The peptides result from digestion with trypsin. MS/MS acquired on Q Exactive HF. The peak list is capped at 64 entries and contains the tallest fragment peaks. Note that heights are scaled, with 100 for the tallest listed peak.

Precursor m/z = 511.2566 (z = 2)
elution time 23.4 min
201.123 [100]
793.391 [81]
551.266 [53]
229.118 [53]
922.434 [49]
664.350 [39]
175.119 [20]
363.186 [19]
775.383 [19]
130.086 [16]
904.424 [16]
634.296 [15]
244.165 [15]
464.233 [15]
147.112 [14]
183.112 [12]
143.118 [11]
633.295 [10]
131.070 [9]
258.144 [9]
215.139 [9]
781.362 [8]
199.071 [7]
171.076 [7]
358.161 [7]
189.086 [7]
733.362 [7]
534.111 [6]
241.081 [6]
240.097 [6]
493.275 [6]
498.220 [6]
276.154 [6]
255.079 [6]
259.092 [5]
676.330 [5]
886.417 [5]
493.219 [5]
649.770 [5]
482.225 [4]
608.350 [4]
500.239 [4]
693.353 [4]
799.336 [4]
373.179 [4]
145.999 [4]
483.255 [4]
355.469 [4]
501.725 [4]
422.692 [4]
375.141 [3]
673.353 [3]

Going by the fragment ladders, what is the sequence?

In neutral form, the 2+ precursor at m/z 511.2566 has a mass of 1020.499 Da.

y series | from C-terminus | start H2O + H+ (19.018):
y1 147.112: +128.094 = K
y2 276.154: +129.042 = E
y3 363.186: +87.032 = S
y4 464.233: +101.047 = T
y5 551.266: +87.033 = S
y6 664.350: +113.084 = L/I
y7 793.391: +129.041 = E
y8 922.434: +129.043 = E
Last y ion to whole peptide (MH+): 99.07 = V

Take a proton (1.007) as the start and read the b series from the N-terminus:
b2 229.118: +228.111 = possibly D + L/I, or E + V, or M + P
b3 358.161: +129.043 = E

The matched sequence, VEELSTSEK, has a theoretical mass of 1020.498 Da. Caveat: nothing in these steps tells L from I.

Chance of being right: 99%
Identified fragments: y1-NH3 at 130.086; y1 at 147.112; int ST-H2O at 171.076; int ST at 189.086; a2 at 201.123; b2 at 229.118; int EE-H2O at 241.081; y2-H2O at 258.144; int EE at 259.092; y2 at 276.154; b3 at 358.161; y3 at 363.186; y4 at 464.233; y5 at 551.266; y6 at 664.350; y7-H2O at 775.383; y7 at 793.391; y8-H2O at 904.424; y8 at 922.434